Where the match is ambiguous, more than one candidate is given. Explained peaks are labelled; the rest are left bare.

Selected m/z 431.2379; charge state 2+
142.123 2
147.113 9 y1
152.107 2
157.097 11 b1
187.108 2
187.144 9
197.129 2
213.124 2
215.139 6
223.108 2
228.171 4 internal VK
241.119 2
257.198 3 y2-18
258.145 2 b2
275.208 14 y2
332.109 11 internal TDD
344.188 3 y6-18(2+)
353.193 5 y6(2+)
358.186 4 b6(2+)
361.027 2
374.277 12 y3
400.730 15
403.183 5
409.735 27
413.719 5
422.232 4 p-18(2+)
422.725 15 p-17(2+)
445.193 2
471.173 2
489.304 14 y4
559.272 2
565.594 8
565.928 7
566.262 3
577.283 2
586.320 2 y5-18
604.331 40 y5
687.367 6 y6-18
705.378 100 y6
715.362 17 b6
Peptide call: (carb)-LTDDVKK
Reliability: uncertain
Measured neutral mass: 860.461 Da

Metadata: Organisms in this study: Homo sapiens and Mus musculus. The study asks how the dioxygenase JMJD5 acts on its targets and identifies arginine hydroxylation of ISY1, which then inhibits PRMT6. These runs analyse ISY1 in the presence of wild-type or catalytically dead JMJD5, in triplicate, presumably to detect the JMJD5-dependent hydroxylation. Conditions of this sample: genotype: JMJD5 wild type. Enzymatic digestion was performed using trypsin. Instrument: Orbitrap Fusion Lumos (fragmentation by HCD).